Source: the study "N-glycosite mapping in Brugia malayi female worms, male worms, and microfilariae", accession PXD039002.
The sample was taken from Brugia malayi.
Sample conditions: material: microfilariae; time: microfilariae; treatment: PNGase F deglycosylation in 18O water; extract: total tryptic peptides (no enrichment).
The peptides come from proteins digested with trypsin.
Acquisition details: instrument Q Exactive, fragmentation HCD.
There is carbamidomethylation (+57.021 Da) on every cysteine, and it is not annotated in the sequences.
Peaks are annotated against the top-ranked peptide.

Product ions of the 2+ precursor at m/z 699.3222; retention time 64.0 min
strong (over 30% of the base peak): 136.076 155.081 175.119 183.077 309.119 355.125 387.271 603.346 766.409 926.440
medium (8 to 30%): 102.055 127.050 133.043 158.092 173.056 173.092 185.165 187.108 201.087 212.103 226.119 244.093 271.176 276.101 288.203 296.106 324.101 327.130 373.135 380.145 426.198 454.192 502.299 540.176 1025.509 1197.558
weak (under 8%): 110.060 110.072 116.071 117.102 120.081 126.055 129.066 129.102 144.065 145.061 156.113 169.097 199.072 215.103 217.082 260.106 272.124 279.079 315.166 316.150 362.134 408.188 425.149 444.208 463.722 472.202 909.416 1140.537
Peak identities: 102.055 (a1+); 129.066 (int. AG); 133.043 (imm(C(cam))); 136.076 (imm(Y)); 145.061 (int. GD-CO); 158.092 (y1-NH3+); 173.056 (int. GD); 173.092 (a2+); 175.119 (y1+); 183.077 (b2-H2O+); 187.108 (int. DV-CO); 199.072 (int. TD-H2O); 201.087 (b2+); 215.103 (int. DV); 217.082 (int. TD); 244.093 (int. AGD); 260.106 (int. VC); 271.176 (y2-NH3+); 272.124 (int. GDV); 288.203 (y2+); 296.106 (int. CY-CO); 316.150 (int. TDV); 324.101 (int. CY); 355.125 (b4-H2O+); 362.134 (int. YTD-H2O); 373.135 (b4+); 380.145 (int. YTD); 387.271 (y3+); 425.149 (int. CYT); 444.208 (a5+); 454.192 (b5-H2O+); 463.722 (y7++); 472.202 (b5+); 502.299 (y4+); 540.176 (int. CYTD); 603.346 (y5+); 766.409 (y6+); 909.416 (y7-NH3+); 926.440 (y7+); 1025.509 (y8+); 1140.537 (y9+); 1197.558 (y10+)
Top candidate: EAGDVCYTDVLR
Confidence: near certain, 99%
Mods: only the fixed ones | Monoisotopic mass: 1396.6293 Da | Mass error: +0.4 ppm | Intensity explained: 77% | Cleavages seen: 10 of 11 | Protein match: Bm9635, isoform a (Bma-rsp-3.1, A0A0K0JZZ0) | Residues: 138-149 | Taxon: Brugia malayi | Measured neutral mass: 1396.630 Da | Order taken from the database: E1-A2